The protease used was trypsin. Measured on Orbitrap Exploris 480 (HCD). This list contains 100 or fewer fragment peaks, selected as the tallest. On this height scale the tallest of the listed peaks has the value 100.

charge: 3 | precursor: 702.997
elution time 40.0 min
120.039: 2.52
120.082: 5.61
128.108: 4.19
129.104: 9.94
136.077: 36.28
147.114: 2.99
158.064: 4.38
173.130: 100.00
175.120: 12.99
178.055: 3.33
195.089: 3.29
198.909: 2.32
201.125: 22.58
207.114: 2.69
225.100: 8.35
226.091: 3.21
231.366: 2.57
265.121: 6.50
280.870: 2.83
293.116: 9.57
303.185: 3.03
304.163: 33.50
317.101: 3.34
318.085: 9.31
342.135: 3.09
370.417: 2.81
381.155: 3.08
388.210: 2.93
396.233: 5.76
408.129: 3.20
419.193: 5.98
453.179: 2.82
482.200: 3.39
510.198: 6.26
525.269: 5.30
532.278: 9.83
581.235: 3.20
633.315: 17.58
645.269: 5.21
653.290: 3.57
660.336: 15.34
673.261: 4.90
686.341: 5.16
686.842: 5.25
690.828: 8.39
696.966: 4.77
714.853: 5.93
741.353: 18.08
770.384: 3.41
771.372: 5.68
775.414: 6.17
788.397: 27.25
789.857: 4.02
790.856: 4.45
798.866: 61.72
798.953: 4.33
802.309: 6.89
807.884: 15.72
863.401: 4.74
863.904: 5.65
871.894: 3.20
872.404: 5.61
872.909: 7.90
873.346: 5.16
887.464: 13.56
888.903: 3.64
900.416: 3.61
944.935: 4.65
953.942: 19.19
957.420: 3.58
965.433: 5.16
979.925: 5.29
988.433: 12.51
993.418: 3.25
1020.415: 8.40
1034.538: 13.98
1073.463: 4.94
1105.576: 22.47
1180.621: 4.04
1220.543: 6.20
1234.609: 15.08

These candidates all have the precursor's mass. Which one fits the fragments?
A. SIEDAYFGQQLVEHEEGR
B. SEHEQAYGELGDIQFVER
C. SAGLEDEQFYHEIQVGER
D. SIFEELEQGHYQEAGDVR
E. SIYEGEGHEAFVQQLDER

E (SIYEGEGHEAFVQQLDER).

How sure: 99%
Interpreted peaks: immonium F = 120.082, immonium Y = 136.077, a2 = 173.130, y1 = 175.120, int GH = 195.089, b2 = 201.125, int YE-28 = 265.121, int YE = 293.116, y2 = 304.163, int GEGH = 381.155, y3 = 419.193, int EGHE = 453.179, y4 = 532.278, y5 = 660.336, y11(2+) = 686.341, y11(2+) M+1 = 686.842, y12(2+) = 714.853, y6-18 = 770.384, y6-17 = 771.372, y6 = 788.397, y14(2+) = 807.884, y15-18(2+) = 863.401, y15-17(2+) = 863.904, y15(2+) = 872.404, y15(2+) M+1 = 872.909, y7 = 887.464, y16-18(2+) = 944.935, y16(2+) = 953.942, y8 = 1034.538, b10 = 1073.463, y9 = 1105.576, b11 = 1220.543, y10 = 1234.609